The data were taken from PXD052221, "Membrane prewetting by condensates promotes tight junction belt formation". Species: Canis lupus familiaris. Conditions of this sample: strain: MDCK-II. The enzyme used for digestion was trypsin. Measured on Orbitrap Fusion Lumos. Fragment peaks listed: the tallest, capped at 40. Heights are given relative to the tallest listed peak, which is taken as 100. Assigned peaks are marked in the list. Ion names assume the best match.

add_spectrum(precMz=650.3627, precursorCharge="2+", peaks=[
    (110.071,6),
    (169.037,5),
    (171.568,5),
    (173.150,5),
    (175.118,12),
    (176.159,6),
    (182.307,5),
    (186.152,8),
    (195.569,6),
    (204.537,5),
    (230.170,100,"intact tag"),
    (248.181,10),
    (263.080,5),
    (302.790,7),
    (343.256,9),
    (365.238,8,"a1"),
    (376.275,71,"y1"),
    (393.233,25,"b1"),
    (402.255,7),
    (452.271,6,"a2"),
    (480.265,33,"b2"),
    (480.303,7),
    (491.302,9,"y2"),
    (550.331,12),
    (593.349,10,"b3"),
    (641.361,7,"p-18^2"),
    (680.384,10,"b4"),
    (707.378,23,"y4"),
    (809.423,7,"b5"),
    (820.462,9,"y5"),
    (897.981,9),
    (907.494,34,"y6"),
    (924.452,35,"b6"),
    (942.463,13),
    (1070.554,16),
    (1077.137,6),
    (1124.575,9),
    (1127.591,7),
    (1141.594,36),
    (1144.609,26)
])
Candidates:
  [TMT6plex]-YSLSEDK[TMT6plex] (prob. 99%)
Elemental formula: C52[13C]8H96N10[15N]2O19
Calculated monoisotopic mass: 1298.7124 Da
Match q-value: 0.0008
Observed mass: 1298.711 Da